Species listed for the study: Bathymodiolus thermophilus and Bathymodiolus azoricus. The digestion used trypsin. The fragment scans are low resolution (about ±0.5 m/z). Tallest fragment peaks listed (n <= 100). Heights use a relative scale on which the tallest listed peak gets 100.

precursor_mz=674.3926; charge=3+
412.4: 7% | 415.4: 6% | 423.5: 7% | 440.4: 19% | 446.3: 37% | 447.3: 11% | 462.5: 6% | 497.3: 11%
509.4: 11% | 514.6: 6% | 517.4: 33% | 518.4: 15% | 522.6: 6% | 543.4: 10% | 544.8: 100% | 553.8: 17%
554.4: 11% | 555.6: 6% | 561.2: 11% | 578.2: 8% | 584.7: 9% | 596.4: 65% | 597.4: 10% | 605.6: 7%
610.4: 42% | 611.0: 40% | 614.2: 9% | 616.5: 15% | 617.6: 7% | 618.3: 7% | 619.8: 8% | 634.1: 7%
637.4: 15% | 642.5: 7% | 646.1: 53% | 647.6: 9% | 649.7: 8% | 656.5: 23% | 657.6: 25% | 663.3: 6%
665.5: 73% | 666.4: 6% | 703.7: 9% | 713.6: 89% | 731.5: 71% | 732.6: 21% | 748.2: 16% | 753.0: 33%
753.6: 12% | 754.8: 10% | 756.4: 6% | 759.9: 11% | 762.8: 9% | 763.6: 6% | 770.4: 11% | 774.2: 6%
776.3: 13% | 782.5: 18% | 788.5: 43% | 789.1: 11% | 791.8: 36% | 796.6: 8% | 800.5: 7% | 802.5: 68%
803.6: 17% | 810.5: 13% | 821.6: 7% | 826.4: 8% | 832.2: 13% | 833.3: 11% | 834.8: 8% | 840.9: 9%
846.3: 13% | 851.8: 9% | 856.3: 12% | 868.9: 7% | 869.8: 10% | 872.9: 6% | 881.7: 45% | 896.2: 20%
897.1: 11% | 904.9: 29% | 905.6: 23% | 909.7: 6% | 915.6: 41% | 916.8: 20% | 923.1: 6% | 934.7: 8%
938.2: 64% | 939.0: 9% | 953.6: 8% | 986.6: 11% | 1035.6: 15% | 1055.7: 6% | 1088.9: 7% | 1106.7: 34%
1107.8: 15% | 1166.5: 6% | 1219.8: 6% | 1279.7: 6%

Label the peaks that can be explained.
412.4 [a5], 440.4 [b5], 446.3 [y4], 447.3 [y4 13C], 497.3 [b6], 509.4 [b11-H2O^2], 517.4 [y5], 553.8 [b12^2], 596.4 [b7], 597.4 [b7 13C], 610.4 [b13^2], 616.5 [y6], 617.6 [y6 13C], 646.1 [b14^2], 703.7 [b15^2], 713.6 [y14^2], 731.5 [y7], 732.6 [y7 13C], 753.0 [b16^2], 788.5 [b17^2], 791.8 [y16^2], 802.5 [y8], 821.6 [b9], 832.2 [y17-H2O^2], 846.3 [b18^2], 869.8 [y18^2], 881.7 [b19^2], 915.6 [y9], 916.8 [y9 13C], 934.7 [b10], 938.2 [b20^2], 986.6 [y10], 1035.6 [b11], 1106.7 [b12], 1107.8 [b12 13C], 1219.8 [b13]

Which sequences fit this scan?
1) IVAGVGVPQITAIADVADALK: near certain

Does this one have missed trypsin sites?
Zero.

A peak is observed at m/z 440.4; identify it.
m/z 440.4 is identified as b5, representing the first 5 residues (IVAGV), charge 1+.

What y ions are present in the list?
y4, y5, y6, y7, y8, y9, y10, y14, y16 and y18.

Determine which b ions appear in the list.
b5, b6, b7, b9, b10, b11, b12, b13, b14, b15, b16, b17, b18, b19 and b20.